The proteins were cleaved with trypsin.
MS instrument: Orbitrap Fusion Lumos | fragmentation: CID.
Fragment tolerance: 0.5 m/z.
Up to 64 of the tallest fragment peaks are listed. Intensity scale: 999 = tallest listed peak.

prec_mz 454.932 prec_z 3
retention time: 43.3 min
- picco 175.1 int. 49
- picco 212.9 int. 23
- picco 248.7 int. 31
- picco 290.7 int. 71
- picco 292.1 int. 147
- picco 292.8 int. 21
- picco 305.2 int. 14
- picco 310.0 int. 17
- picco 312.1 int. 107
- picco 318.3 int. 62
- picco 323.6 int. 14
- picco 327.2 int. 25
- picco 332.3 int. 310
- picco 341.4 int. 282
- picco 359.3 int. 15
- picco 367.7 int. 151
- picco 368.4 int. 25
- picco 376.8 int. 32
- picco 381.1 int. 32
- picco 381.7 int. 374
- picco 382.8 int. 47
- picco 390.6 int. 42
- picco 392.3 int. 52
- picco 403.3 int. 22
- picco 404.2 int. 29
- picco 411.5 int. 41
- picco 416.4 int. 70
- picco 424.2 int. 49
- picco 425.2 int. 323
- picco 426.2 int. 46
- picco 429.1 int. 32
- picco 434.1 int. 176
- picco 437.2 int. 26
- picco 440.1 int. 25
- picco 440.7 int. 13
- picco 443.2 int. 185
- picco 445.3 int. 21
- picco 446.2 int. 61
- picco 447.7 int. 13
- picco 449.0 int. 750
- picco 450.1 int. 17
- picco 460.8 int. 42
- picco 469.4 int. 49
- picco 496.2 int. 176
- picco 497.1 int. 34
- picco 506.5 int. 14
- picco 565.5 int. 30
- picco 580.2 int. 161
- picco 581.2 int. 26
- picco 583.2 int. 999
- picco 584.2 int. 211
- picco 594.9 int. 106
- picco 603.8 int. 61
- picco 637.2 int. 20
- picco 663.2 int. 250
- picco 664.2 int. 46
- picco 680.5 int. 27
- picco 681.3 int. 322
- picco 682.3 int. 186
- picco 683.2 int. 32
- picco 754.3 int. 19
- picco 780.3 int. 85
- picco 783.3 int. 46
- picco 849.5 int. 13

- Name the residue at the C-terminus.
  Residue: arginine (R).

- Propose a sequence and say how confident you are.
  [+304.2071]-FQTVSALHR (confident)

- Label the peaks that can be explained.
  175.1 (y1), 312.1 (y2), 425.2 (y3), 496.2 (y4), 248.7 (y4++), 583.2 (y5), 292.1 (y5++), 783.3 (y7), 392.3 (y7++), 580.2 (b2), 681.3 (b3), 780.3 (b4), 390.6 (b4++), 434.1 (b5++), 594.9 (b8++), 663.2 (b3-H2O), 381.7 (b4-H2O++), 424.2 (a1), 341.4 (y6++ or b3++), 449.0 (p-H2O+++), 426.2 (y3 13C), 497.1 (y4 13C), 581.2 (b2 13C), 584.2 (y5 13C), 664.2 (b3-H2O 13C)

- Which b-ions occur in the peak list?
  b2, b3, b4, b5 and b8.